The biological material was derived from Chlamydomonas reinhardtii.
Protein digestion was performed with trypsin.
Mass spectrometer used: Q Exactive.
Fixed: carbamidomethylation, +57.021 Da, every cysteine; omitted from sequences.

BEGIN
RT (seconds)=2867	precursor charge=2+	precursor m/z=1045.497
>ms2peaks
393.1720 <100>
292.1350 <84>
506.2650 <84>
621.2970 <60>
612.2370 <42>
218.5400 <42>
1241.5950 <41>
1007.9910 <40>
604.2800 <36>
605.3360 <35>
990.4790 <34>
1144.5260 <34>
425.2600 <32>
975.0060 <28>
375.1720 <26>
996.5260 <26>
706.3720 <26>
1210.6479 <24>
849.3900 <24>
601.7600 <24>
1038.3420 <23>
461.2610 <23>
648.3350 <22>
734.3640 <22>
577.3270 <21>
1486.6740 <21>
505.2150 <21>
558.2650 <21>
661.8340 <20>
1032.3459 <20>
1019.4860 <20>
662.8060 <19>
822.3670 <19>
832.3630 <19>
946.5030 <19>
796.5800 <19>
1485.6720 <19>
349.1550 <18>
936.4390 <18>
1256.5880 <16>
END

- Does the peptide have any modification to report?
  Yes, it is modified: deamidation on N12.

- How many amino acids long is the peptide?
  Length: 17 residues.

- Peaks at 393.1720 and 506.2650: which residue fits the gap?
  Gap 113.0930: leucine or isoleucine (L/I), residue mass 113.0841.

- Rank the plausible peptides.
  YQTLVEDPFYAN[Deamidated]DLICK [0.95]

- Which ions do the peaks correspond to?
  b2 = 292.1350; b3-H2O = 375.1720; b3 = 393.1720; b4 = 506.2650; b5 = 605.3360; y10^2 = 621.2970; y5 = 648.3350; b6 = 734.3640; b7-NH3 = 832.3630; b7 = 849.3900; y9 = 1144.5260; y10 = 1241.5950; b10 = 1256.5880; y12 = 1485.6720; y12 isotope = 1486.6740